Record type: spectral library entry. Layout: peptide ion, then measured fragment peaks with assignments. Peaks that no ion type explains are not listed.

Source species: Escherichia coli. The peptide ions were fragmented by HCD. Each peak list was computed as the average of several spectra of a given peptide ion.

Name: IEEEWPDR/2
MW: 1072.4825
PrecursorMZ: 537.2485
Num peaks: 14
175.119 344 y1
215.139 600 a2
243.134 438 b2
370.171 116 y3-NH3
372.178 70 b3
387.198 502 y3
407.180 62 y6-H2O(2+)
573.278 480 y4
684.313 44 y5-H2O
702.320 309 y5
813.352 104 y6-H2O
831.362 999 y6
942.394 108 y7-H2O
960.404 521 y7
Certainty: high, 99%

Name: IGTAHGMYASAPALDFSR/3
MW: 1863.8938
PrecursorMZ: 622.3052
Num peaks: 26
175.119 85 y1
185.129 39 internal-AL
201.123 272 internal-LD-CO
229.118 191 internal-LD
240.134 40 internal-APA
282.181 33 internal-PAL
397.207 44 internal-PALD
403.214 539 y7(2+)
409.220 163 y3
480.258 43 b5
486.224 59 b10-H2O(2+)
495.231 29 b10(2+)
524.247 177 y4
537.280 33 b6
637.331 303 y5
668.318 100 b7
708.367 314 y6
805.420 999 y7
831.379 83 b8
902.416 102 b9
963.489 65 y9
971.436 220 b10-H2O
989.451 77 b10
1032.505 62 a11
1042.478 127 b11-H2O
1060.488 131 b11
Certainty: high, 99%